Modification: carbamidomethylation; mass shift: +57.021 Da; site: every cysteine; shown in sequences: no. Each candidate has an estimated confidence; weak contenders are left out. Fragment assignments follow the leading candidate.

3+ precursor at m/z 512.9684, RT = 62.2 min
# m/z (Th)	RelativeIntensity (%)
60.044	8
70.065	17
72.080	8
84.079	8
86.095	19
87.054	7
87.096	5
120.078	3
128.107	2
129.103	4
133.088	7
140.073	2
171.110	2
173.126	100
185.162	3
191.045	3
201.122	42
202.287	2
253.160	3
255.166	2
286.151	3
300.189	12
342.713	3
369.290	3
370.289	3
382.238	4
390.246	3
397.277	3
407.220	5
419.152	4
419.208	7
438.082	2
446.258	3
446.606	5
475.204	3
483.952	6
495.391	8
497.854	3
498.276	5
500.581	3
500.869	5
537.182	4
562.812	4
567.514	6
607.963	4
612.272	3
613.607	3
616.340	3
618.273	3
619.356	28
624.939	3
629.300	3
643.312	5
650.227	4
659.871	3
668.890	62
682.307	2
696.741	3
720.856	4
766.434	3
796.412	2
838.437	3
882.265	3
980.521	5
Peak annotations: a1 at 60.044 | P immonium at 70.065 | V immonium at 72.080 | K-NH3 immonium at 84.079 | L/I immonium at 86.095 | y1-H2O at 129.103 | a2 at 173.126 | b2 at 201.122 | b3 at 300.189 | y11+++ at 446.258 | y9++ at 562.812 | int(PAEQW) at 612.272 | y10++ at 619.356 | y11++ at 668.890
Likeliest peptide: SLVIRPAEQWPLK (70%)
Observed mass: 1535.883 Da

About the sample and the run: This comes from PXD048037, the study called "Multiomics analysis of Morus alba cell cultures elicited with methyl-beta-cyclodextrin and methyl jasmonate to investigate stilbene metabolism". Sample: Morus alba. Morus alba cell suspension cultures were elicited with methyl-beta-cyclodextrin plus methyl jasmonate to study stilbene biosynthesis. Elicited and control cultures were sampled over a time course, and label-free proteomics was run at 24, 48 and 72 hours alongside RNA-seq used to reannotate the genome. For digestion, trypsin was used. Mass spectrometer: 6550 iFunnel Q-TOF LC/MS. Fragmentation method: CID.